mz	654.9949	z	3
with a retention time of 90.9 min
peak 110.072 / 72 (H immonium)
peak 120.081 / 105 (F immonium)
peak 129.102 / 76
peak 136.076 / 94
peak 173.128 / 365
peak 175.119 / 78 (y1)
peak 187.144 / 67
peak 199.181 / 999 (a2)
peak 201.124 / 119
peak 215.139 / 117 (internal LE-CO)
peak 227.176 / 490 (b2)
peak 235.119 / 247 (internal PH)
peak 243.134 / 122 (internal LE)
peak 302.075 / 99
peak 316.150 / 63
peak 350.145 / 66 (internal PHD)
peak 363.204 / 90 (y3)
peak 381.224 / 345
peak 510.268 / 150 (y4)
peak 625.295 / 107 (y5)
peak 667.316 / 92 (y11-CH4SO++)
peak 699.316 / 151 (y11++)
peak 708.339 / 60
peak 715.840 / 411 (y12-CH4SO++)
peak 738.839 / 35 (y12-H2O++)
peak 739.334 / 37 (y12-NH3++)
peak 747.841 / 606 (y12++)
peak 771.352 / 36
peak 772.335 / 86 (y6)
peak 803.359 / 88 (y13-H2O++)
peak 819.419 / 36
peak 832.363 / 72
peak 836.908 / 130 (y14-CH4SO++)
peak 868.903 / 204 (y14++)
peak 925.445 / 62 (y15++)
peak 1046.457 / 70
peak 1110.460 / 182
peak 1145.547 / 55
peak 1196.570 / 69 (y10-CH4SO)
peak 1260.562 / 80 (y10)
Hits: {"LLLEPHDLM(ox)LM(ox)DFTSR": 0.99}
Formula: C86H139N21O27S2
Calculated mass: 1961.9591 Da
Share of listed intensity explained: 73%
Bond coverage: 10 of 15
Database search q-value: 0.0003
Neutral mass: 1961.963 Da
Order taken from the database: L3-E4, D7-L10, T14-S15

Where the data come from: The sample derives from Arabidopsis thaliana. Conditions of this sample: strain: Columbia-0; genotype: wild type. Proteolysis was carried out with trypsin. How were the spectra acquired? On Q Exactive HF, using HCD.